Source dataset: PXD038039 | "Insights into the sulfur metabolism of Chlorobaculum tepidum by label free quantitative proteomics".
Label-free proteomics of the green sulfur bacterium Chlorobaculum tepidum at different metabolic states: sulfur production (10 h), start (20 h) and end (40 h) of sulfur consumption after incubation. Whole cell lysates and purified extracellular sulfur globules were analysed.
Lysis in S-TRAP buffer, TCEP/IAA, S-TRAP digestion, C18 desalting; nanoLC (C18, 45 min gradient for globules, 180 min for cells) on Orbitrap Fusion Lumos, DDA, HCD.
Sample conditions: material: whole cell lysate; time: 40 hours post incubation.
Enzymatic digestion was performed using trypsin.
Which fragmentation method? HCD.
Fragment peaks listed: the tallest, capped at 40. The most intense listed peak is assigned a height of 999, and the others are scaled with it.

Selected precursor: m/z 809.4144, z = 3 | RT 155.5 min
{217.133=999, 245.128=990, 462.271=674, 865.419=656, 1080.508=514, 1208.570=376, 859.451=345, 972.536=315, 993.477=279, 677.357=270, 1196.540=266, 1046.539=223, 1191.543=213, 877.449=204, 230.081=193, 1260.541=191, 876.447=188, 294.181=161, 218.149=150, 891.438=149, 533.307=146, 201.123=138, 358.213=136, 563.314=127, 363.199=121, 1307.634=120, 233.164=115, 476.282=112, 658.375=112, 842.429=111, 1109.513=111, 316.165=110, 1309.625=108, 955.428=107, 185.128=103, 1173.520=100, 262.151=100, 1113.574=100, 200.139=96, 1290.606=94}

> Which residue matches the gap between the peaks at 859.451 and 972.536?
With a residue mass of 113.084, leucine or isoleucine (L/I) matches the gap of 113.085.

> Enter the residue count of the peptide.
Length: 22 residues.

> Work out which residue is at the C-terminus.
It is arginine (R).

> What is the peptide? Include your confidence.
1. TSLKDLSNIFVQSQGMNSLTSR | almost certain

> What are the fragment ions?
internal SL 201.12 | y2 262.15 | y3 363.20 | y4 476.28 | y5 563.31 | b6 658.38 | y6 677.36 | b8-NH3 842.43 | b8 859.45 | y8 865.42 | b9 972.54 | y9 993.48 | y10 1080.51 | y11-NH3 1191.54 | y11 1208.57 | y12-NH3 1290.61 | y12 1307.63

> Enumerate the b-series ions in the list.
b6, b8 and b9.

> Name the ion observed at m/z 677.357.
The peak at m/z 677.357 belongs to y6, i.e. the last 6 residues (NSLTSR), charge 1+.

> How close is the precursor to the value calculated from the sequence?
Calc. m/z 809.4163, error -2.4 ppm.